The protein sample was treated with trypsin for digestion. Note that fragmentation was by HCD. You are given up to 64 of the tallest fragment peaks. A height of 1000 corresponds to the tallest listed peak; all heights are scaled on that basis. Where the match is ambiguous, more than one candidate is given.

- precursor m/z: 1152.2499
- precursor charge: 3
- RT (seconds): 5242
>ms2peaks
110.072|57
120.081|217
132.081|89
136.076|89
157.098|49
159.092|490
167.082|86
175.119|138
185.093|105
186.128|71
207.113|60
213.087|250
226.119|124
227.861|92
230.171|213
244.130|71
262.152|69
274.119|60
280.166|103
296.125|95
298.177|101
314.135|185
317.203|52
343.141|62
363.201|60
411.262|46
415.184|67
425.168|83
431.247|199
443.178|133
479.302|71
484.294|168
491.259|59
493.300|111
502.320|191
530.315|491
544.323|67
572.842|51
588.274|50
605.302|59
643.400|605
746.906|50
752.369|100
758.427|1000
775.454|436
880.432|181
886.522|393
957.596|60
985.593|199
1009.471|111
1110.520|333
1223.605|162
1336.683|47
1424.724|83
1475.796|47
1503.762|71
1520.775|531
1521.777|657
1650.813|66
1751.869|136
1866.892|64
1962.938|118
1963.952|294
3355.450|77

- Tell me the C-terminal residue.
  The residue is arginine (R).

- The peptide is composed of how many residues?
  28 residues in total.

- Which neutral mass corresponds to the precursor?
  3453.728 Da, found by subtracting 1.00728 from the m/z and multiplying the difference by 3.

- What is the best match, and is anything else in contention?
  SNVIDK[+229.1629]VWSSFPDTEPSLITEQFNQTSR [99%]

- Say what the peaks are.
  {"120.081": "imm. F", "159.092": "imm. W", "175.119": "y1", "230.171": "intact tag", "262.152": "y2", "280.166": "internal-PSL-H2O", "296.125": "internal-PDT-H2O", "298.177": "internal-PSL", "314.135": "internal-PDT", "363.201": "y3", "411.262": "internal-PSLI", "415.184": "internal-TEPS", "443.178": "internal-PDTE", "484.294": "b7-H2O^2+", "491.259": "y4", "493.300": "b7^2+", "588.274": "y5-NH3", "605.302": "y5", "746.906": "b11^2+", "752.369": "y6", "880.432": "y7", "886.522": "b6", "957.596": "a7", "985.593": "b7", "1009.471": "y8", "1110.520": "y9", "1223.605": "y10", "1336.683": "y11", "1520.775": "y13", "1521.777": "y13 13C", "1962.938": "y17"}

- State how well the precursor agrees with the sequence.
  Calculation gives m/z 1152.2491, hence an error of +0.7 ppm.